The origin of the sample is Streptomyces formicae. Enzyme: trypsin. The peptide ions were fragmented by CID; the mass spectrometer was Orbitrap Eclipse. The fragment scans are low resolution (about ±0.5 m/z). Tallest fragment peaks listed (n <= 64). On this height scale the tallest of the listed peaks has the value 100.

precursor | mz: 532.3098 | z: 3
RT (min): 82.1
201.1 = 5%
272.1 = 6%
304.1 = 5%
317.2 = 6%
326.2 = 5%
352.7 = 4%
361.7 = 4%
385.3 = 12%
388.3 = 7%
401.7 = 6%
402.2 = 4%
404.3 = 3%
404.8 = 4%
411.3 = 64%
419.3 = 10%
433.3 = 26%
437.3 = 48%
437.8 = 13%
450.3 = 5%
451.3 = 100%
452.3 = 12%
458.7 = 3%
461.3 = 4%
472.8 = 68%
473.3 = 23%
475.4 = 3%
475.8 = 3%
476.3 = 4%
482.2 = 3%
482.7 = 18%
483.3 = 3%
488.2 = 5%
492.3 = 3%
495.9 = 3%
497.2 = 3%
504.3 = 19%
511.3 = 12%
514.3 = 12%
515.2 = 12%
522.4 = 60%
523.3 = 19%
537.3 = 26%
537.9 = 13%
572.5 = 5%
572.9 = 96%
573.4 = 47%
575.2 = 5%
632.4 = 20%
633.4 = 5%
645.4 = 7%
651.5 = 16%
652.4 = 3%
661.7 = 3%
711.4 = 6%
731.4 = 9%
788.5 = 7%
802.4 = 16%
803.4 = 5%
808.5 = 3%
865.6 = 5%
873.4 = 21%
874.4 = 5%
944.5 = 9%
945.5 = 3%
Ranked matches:
  [Acetyl]-ADRFIEVSLAK[TMTpro] [secure]
Modifications: acetylation on the N-terminus and a TMTpro tag on K11
Elemental formula: C66[13C]7H120N16[15N]2O21
Theoretical neutral mass: 1593.9051 Da
Share of listed intensity explained: 57%
Protein match: DUF3830 domain-containing protein (KY5_2971c, A0A291Q8F8)
Measured neutral mass: 1593.908 Da
Residues the ladder does not order: A1-R3, F4-I5, S8-L9
Peak labels: 451.3 [y1], 522.4 [y2], 411.3 [y5 2+], 475.8 [y6 2+], 385.3 [b3], 645.4 [b5], 873.4 [b7], 437.3 [b7 2+], 537.3 [b9 2+], 572.9 [b10 2+], 433.3 [y1-H2O], 514.3 [b4-H2O], 515.2 [b4-NH3], 201.1 [a2], 504.3 [y2-H2O or a4], 452.3 [y1 M+1], 523.3 [y2 M+1], 874.4 [b7 M+1]